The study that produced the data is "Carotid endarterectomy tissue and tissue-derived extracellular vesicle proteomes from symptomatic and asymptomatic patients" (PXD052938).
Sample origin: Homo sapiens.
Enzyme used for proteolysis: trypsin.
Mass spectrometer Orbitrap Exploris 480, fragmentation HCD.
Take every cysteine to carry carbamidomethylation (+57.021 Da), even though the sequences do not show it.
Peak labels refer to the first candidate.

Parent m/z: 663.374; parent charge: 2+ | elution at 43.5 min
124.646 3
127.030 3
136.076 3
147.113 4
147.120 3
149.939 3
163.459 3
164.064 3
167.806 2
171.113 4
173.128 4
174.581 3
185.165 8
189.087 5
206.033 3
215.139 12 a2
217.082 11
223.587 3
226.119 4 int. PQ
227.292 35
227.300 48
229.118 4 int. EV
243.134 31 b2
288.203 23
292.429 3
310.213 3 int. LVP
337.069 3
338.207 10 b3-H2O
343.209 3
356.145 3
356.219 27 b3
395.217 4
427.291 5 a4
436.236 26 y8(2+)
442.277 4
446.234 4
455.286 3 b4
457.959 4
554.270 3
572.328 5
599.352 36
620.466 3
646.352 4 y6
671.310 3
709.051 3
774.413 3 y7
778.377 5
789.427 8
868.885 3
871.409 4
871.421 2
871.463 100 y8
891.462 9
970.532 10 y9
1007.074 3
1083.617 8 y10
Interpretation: ELLVPQAEVTAR - strong
Mods: none
Formula: C58H100N16O19
Theoretical neutral mass: 1324.7351 Da
Explained intensity: 47%
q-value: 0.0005
Taxon: Homo sapiens
Observed mass: 1324.733 Da